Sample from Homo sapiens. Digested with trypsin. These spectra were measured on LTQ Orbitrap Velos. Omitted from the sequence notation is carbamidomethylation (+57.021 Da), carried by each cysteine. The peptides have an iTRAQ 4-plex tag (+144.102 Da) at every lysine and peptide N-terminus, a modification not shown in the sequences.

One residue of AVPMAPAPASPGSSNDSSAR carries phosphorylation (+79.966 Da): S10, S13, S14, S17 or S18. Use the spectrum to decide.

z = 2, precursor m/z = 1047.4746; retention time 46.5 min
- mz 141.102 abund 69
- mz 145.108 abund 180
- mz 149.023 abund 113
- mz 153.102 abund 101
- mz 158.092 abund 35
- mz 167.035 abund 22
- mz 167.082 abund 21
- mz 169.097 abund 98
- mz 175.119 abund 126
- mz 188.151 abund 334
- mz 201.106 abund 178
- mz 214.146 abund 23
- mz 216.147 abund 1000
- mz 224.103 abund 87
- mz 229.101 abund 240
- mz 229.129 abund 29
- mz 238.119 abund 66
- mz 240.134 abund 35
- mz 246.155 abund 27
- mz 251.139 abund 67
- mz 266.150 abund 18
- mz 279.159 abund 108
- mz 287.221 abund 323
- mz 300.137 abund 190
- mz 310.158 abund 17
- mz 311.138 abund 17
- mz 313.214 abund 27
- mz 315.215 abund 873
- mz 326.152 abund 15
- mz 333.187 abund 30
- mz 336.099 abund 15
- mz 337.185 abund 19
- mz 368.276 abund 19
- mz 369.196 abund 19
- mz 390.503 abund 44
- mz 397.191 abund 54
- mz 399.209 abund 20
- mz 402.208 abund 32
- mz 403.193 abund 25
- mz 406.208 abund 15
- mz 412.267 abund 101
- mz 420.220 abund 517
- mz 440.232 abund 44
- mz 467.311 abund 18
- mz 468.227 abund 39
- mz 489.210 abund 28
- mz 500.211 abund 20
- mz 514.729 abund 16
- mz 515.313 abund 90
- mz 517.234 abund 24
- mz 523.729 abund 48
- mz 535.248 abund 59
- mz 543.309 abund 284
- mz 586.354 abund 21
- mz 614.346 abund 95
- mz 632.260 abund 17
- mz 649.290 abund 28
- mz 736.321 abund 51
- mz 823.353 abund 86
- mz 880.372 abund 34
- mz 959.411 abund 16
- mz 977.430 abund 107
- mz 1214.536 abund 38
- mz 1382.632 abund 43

Checked against y8 at 823.353, y9 at 880.372 and y10 at 977.430: S10 fits, no fit for S13. It is S10, and not S14, that fits y7 at 736.321, y8 at 823.353 and y10 at 977.430. S10 accounts for y4 at 420.220, y8 at 823.353 and y10 at 977.430, which S17 cannot do. It sits on S10: AVPMAPAPAS[Phospho]PGSSNDSSAR.

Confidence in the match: 0.99
Labelled peaks: 216.147 is b1 | 315.215 is b2 | 420.220 is y4 | 188.151 is a1 | 287.221 is a2 | 543.309 is b4 | 229.101 is int PM | 300.137 is int PMA | 145.108 is intact tag | 201.106 is int PM-CO | 175.119 is y1 | 977.430 is y10 | 412.267 is b3 | 169.097 is int AP | 614.346 is b5 | 515.313 is a4 | 823.353 is y8 | 141.102 is int AP-CO | 535.248 is y5 | 397.191 is int PMAP | 736.321 is y7 | 523.729 is y11-H3PO4^2 | 1382.632 is y15-H3PO4 | 468.227 is int PMAPA | 240.134 is int APA | 158.092 is y1-NH3 | 880.372 is y9 | 402.208 is y4-H2O | 333.187 is y3 | 229.129 is y2-NH3 | 649.290 is y6 | 246.155 is y2 | 403.193 is y4-NH3 | 517.234 is y5-H2O | 586.354 is a5 | 399.209 is int VPMA | 337.185 is int APAP | 266.150 is int PAP | 632.260 is y6-NH3 | 959.411 is y10-H2O | 336.099 is int PAS[Phospho]